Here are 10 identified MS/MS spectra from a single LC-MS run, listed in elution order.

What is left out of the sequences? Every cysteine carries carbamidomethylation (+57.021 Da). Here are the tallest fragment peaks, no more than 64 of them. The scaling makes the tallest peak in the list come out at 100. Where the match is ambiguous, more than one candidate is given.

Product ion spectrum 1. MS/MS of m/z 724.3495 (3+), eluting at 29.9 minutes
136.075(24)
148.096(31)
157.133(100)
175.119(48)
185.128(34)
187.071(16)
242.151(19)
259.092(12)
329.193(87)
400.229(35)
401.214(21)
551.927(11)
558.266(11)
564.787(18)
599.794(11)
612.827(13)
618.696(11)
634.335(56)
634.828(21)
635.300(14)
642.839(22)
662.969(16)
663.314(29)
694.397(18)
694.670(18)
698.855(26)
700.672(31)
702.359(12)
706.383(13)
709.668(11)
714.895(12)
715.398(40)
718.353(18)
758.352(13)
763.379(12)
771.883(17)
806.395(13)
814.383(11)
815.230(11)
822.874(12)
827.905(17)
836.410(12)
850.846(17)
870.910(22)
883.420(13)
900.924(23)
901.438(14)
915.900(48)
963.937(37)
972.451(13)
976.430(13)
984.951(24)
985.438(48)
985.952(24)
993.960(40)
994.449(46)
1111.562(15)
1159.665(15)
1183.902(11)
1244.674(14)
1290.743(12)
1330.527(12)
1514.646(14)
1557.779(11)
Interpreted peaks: 175.119 is y1 | 400.229 is y4 | 329.193 is y6^2+ | 642.839 is y12^2+ | 771.883 is y14^2+ | 836.410 is y15^2+ | 900.924 is y16^2+ | 993.960 is y18^2+ | 662.969 is y18^3+ | 700.672 is y19^3+ | 185.128 is b2 | 242.151 is b3 | 1514.646 is b14 | 634.335 is y12-17^2+ | 698.855 is y13-17^2+ | 763.379 is y14-17^2+ | 827.905 is y15-17^2+ | 984.951 is y18-18^2+ | 985.438 is y18-17^2+ | 157.133 is a2 | 718.353 is p-18^3+ | 187.071 is int GE | 259.092 is int EE
Ranking:
  ALGEEEEEPSRTGETRPAGR 0.90
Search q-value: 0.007

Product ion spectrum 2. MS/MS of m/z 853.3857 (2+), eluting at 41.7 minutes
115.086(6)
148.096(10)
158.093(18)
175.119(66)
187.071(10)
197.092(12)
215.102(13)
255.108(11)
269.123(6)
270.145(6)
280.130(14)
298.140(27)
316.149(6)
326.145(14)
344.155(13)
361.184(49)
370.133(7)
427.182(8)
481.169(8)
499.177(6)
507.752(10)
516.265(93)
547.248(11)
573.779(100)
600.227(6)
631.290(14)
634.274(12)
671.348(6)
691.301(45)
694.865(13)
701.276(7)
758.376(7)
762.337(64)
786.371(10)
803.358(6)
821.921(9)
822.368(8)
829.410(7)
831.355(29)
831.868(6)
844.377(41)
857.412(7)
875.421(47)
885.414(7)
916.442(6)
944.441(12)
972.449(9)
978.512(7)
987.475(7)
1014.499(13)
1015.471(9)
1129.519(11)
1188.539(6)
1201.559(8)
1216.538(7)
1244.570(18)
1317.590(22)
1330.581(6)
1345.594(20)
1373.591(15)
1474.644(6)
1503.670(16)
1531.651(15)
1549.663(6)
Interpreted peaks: 175.119 is y1 | 361.184 is y3 | 547.248 is y5 | 634.274 is y6 | 691.301 is y7 | 762.337 is y8 | 875.421 is y9 | 516.265 is y10^2+ | 573.779 is y11^2+ | 631.290 is y12^2+ | 215.102 is b2 | 316.149 is b3 | 831.355 is b7 | 944.441 is b8 | 1015.471 is b9 | 1216.538 is b12 | 1345.594 is b13 | 1531.651 is b15 | 158.093 is y1-17 | 344.155 is y3-17 | 857.412 is y9-18 | 1014.499 is y10-17 | 507.752 is y10-17^2+ | 1129.519 is y11-17 | 1373.591 is y13-17 | 1474.644 is y14-17 | 197.092 is b2-18 | 298.140 is b3-18 | 427.182 is b4-18 | 803.358 is a7 | 916.442 is a8 | 987.475 is a9 | 1317.590 is a13 | 844.377 is p-18^2+ | 187.071 is int GE
Ranking:
  (+42.01)-ATTEDDRLAGSGEGER 0.99
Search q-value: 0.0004

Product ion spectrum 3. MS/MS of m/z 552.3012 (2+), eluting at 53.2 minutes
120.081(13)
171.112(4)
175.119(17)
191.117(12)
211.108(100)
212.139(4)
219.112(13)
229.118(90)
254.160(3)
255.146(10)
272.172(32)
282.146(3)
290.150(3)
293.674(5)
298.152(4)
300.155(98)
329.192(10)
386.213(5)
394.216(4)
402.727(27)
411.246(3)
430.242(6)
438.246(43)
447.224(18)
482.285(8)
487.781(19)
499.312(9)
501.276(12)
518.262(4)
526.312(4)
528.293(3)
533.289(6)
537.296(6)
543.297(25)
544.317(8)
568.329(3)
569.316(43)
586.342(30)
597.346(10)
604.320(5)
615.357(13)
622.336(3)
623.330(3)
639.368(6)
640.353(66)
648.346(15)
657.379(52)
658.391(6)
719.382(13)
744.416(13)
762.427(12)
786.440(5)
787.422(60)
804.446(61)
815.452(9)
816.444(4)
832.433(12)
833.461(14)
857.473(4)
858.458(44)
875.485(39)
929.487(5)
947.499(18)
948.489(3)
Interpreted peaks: 175.119 is y1 | 272.172 is y2 | 499.312 is y4 | 586.342 is y5 | 293.674 is y5^2+ | 657.379 is y6 | 329.192 is y6^2+ | 804.446 is y7 | 402.727 is y7^2+ | 875.485 is y8 | 438.246 is y8^2+ | 487.781 is y9^2+ | 229.118 is b2 | 300.155 is b3 | 447.224 is b4 | 518.262 is b5 | 832.433 is b8 | 929.487 is b9 | 254.160 is y2-18 | 255.146 is y2-17 | 411.246 is y3-17 | 482.285 is y4-17 | 568.329 is y5-18 | 569.316 is y5-17 | 639.368 is y6-18 | 640.353 is y6-17 | 786.440 is y7-18 | 787.422 is y7-17 | 394.216 is y7-17^2+ | 857.473 is y8-18 | 858.458 is y8-17 | 211.108 is b2-18 | 282.146 is b3-18 | 543.297 is p-18^2+ | 171.112 is int VA | 191.117 is int AF-28 | 219.112 is int AF | 290.150 is int AFA | 386.213 is int ASAR | 120.081 is imm F
Ranking:
  (+42.01)-SVAFASARPR 0.99
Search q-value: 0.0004

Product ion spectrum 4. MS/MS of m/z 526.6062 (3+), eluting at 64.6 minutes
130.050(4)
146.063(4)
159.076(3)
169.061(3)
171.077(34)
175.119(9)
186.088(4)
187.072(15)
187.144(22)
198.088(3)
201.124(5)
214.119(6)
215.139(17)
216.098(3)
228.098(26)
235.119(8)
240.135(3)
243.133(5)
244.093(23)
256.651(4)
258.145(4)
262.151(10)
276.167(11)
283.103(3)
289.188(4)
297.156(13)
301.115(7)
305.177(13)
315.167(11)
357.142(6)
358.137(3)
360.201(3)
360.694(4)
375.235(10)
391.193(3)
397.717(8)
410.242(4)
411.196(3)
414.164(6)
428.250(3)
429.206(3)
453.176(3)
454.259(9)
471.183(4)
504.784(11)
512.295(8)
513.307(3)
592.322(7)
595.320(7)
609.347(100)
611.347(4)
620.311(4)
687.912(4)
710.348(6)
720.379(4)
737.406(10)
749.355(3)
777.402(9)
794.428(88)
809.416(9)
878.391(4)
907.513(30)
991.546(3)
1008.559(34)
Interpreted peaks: 175.119 is y1 | 262.151 is y2 | 375.235 is y3 | 512.295 is y4 | 256.651 is y4^2+ | 609.347 is y5 | 305.177 is y5^2+ | 737.406 is y6 | 794.428 is y7 | 397.717 is y7^2+ | 907.513 is y8 | 454.259 is y8^2+ | 1008.559 is y9 | 504.784 is y9^2+ | 171.077 is b2 | 228.098 is b3 | 357.142 is b4 | 414.164 is b5 | 471.183 is b6 | 592.322 is y5-17 | 720.379 is y6-17 | 360.201 is y6-18^2+ | 360.694 is y6-17^2+ | 777.402 is y7-17 | 453.176 is b6-18 | 159.076 is int GE-28 | 169.061 is int GE-18 | 186.088 is int GQ | 187.072 is int GE | 187.144 is int TL-28 | 201.124 is int VT | 214.119 is int GGV | 215.139 is int TL | 235.119 is int PH | 240.135 is int GVT-18 | 244.093 is int GGE | 258.145 is int GVT | 301.115 is int GGEG | 315.167 is int GGVT
Ranking:
  (+42.01)-AGGEGGVTLGQPHLSR 0.99
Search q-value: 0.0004

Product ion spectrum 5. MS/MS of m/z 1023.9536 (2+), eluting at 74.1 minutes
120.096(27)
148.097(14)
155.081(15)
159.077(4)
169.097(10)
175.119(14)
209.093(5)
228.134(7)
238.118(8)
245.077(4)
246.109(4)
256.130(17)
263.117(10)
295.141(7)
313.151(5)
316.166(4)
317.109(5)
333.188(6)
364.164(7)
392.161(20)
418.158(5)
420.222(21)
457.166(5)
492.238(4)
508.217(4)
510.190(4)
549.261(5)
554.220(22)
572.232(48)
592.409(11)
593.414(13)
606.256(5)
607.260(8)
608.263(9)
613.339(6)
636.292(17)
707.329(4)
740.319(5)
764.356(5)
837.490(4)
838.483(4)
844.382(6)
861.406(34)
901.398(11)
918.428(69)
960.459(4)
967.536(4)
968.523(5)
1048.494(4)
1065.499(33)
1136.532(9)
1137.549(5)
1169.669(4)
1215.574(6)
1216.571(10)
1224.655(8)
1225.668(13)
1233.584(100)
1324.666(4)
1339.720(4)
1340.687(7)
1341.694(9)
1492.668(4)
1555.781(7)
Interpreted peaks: 175.119 is y1 | 333.188 is y3 | 420.222 is y4 | 549.261 is y5 | 636.292 is y6 | 707.329 is y7 | 764.356 is y8 | 861.406 is y9 | 918.428 is y10 | 1065.499 is y11 | 1136.532 is y12 | 1233.584 is y13 | 1492.668 is y16 | 844.382 is y9-17 | 901.398 is y10-17 | 1215.574 is y13-18 | 155.081 is int PG | 159.077 is int GT | 169.097 is int PA | 238.118 is int PGT-18 | 246.109 is int TGS | 256.130 is int PGT | 313.151 is int PGTG | 316.166 is int PAF | 317.109 is int GSGD
Ranking:
  (+42.01)-AEPGTGSGDPAFGPGASESGTR 0.99
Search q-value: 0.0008

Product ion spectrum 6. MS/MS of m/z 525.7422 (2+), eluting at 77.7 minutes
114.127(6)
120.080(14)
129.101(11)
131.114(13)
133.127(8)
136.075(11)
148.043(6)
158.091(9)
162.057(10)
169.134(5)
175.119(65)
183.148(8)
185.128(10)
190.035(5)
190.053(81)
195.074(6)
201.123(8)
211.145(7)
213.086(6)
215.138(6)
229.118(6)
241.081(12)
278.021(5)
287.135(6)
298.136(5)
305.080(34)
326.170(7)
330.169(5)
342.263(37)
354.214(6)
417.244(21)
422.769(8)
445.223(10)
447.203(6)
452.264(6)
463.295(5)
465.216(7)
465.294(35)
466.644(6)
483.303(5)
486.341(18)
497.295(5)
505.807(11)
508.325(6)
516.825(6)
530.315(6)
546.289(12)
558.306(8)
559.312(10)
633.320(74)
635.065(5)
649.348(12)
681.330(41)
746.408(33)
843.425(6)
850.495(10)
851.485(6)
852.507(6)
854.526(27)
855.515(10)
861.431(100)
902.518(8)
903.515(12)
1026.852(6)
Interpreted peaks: 175.119 is y1 | 417.244 is y3 | 546.289 is y4 | 633.320 is y5 | 746.408 is y6 | 861.431 is y7 | 190.053 is b1 | 305.080 is b2 | 158.091 is y1-17 | 287.135 is y2-17 | 843.425 is y7-18 | 241.081 is b2-64 | 162.057 is a1 | 201.123 is int LS | 229.118 is int DL
Ranking:
  (+42.01)-M(+15.99)DLSELER 0.99
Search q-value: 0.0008

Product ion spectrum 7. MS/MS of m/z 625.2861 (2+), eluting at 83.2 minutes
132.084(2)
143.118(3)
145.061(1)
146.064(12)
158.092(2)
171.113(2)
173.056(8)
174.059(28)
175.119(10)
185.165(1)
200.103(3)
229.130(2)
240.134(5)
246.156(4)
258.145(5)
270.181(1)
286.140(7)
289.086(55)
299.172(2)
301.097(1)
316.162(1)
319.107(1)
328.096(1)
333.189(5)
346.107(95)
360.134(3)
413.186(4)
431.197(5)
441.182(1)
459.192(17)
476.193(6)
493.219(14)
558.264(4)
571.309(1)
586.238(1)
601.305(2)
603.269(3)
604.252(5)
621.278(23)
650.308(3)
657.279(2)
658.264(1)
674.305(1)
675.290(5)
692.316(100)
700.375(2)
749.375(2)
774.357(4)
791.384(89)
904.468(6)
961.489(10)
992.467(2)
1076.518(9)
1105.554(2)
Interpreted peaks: 175.119 is y1 | 246.156 is y2 | 333.189 is y3 | 493.219 is y4 | 621.278 is y5 | 692.316 is y6 | 791.384 is y7 | 904.468 is y8 | 961.489 is y9 | 1076.518 is y10 | 174.059 is b1 | 289.086 is b2 | 346.107 is b3 | 459.192 is b4 | 558.264 is b5 | 158.092 is y1-17 | 229.130 is y2-17 | 316.162 is y3-17 | 476.193 is y4-17 | 603.269 is y5-18 | 604.252 is y5-17 | 674.305 is y6-18 | 675.290 is y6-17 | 774.357 is y7-17 | 328.096 is b3-18 | 441.182 is b4-18 | 146.064 is a1 | 431.197 is a4 | 143.118 is int GL-28 | 145.061 is int DG-28 | 171.113 is int GL | 173.056 is int DG | 200.103 is int AQ | 270.181 is int GLV | 286.140 is int DGL | 299.172 is int VAQ | 301.097 is int CSA-18 | 319.107 is int CSA | 360.134 is int AQC
Ranking:
  (+42.01)-MDGLVAQCSAR 0.99
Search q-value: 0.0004

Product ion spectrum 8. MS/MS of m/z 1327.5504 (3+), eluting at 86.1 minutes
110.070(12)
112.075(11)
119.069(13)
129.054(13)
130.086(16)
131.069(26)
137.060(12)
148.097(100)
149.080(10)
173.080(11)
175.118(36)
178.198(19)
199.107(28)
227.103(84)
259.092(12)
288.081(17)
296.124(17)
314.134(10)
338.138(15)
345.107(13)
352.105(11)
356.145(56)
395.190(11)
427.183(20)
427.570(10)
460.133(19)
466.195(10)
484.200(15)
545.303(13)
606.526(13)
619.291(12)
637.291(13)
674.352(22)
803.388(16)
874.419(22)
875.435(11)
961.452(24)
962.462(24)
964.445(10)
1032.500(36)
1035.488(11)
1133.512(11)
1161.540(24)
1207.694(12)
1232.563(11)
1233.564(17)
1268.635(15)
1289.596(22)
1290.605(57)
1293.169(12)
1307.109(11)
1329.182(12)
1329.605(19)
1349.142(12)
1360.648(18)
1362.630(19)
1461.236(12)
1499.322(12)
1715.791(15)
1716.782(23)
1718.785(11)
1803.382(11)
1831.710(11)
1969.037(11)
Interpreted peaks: 175.118 is y1 | 545.303 is y4 | 674.352 is y5 | 803.388 is y6 | 874.419 is y7 | 961.452 is y8 | 1032.500 is y9 | 1161.540 is y10 | 1232.563 is y11 | 1289.596 is y12 | 1360.648 is y13 | 1715.791 is y16 | 288.081 is int DGD | 296.124 is int PES-18 | 314.134 is int PES | 345.107 is int DGDG | 356.145 is int PEE | 427.183 is int PEEA | 484.200 is int PEEQ | 637.291 is int PESVSH | 110.070 is imm H | 962.462 is y8 M+1 | 1716.782 is y16 M+1
Ranking:
  (+42.01)-MDGDGDPESVSHPEEASPEEQPEEAGAEASAEEEQLR 0.90
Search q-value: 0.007

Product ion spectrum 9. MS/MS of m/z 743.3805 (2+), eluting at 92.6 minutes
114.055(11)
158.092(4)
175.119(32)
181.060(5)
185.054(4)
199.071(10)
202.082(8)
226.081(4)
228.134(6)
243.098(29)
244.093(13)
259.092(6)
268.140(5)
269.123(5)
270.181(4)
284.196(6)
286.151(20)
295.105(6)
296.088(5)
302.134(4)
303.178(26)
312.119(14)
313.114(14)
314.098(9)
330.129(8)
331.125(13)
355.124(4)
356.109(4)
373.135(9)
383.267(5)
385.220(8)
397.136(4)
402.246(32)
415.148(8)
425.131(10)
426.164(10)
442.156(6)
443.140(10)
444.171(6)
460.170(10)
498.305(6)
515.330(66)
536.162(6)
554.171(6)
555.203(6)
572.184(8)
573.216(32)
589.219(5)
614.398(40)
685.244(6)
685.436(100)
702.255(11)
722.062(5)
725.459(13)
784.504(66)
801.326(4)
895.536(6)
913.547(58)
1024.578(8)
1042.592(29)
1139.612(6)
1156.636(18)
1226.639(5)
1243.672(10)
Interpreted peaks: 175.119 is y1 | 303.178 is y2 | 402.246 is y3 | 515.330 is y4 | 614.398 is y5 | 685.436 is y6 | 784.504 is y7 | 913.547 is y8 | 1042.592 is y9 | 1156.636 is y10 | 1243.672 is y11 | 114.055 is b1 | 243.098 is b2 | 330.129 is b3 | 444.171 is b4 | 573.216 is b5 | 702.255 is b6 | 801.326 is b7 | 158.092 is y1-17 | 286.151 is y2-17 | 385.220 is y3-17 | 498.305 is y4-17 | 895.536 is y8-18 | 1024.578 is y9-18 | 1139.612 is y10-17 | 1226.639 is y11-17 | 312.119 is b3-18 | 426.164 is b4-18 | 555.203 is b5-18 | 302.134 is a3 | 202.082 is int SN | 226.081 is int NE-18 | 228.134 is int VQ | 244.093 is int NE | 259.092 is int EE | 270.181 is int VAV | 284.196 is int AVL | 313.114 is int ESN-18 | 331.125 is int ESN | 355.124 is int NEE-18 | 373.135 is int NEE | 383.267 is int VAVL | 460.170 is int ESNE
Ranking:
  (+42.01)-AESNEEVAVLVQR 0.99
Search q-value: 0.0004

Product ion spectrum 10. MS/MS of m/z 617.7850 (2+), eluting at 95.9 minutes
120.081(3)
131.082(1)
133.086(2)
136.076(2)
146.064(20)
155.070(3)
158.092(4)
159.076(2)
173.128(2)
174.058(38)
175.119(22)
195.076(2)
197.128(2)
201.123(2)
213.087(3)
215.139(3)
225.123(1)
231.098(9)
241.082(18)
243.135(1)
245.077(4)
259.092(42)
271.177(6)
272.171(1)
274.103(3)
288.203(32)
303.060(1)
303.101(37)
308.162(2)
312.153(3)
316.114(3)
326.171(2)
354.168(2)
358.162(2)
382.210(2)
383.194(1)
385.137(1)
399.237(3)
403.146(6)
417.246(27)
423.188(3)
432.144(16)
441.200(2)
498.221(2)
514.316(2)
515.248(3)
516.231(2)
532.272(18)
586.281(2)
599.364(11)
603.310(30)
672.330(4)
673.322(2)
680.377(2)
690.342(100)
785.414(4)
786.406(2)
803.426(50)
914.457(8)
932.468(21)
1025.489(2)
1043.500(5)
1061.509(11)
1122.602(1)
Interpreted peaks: 175.119 is y1 | 288.203 is y2 | 417.246 is y3 | 532.272 is y4 | 603.310 is y5 | 690.342 is y6 | 803.426 is y7 | 932.468 is y8 | 1061.509 is y9 | 174.058 is b1 | 303.101 is b2 | 432.144 is b3 | 158.092 is y1-17 | 271.177 is y2-17 | 399.237 is y3-18 | 515.248 is y4-17 | 586.281 is y5-17 | 672.330 is y6-18 | 785.414 is y7-18 | 786.406 is y7-17 | 914.457 is y8-18 | 1043.500 is y9-18 | 146.064 is a1 | 131.082 is int SA-28 | 159.076 is int SA | 173.128 is int LS-28 | 201.123 is int LS | 215.139 is int EL-28 | 225.123 is int EL-18 | 231.098 is int EE-28 | 241.082 is int EE-18 | 243.135 is int EL | 245.077 is int DE | 259.092 is int EE | 274.103 is int SAD | 316.114 is int ADE | 358.162 is int DEI | 403.146 is int SADE
Ranking:
  (+42.01)-MEELSADEIR 0.99
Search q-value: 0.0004

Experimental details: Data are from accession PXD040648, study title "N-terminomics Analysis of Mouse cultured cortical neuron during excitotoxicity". The sample analysed here came from Mus musculus. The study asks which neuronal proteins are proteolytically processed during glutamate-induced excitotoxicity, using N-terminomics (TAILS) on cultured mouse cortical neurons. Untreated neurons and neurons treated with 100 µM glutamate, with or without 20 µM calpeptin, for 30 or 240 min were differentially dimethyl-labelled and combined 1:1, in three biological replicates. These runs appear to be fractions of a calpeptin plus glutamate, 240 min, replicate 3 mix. Conditions of this sample: strain: C57BL/6; material: primary cortical neurons (embryonic, 7 days in vitro); medium: neurobasal medium with B27; extract: N-terminal peptide enrichment (TAILS); fraction: fraction 1. The digest was prepared with trypsin. These are HCD spectra acquired on LTQ Orbitrap.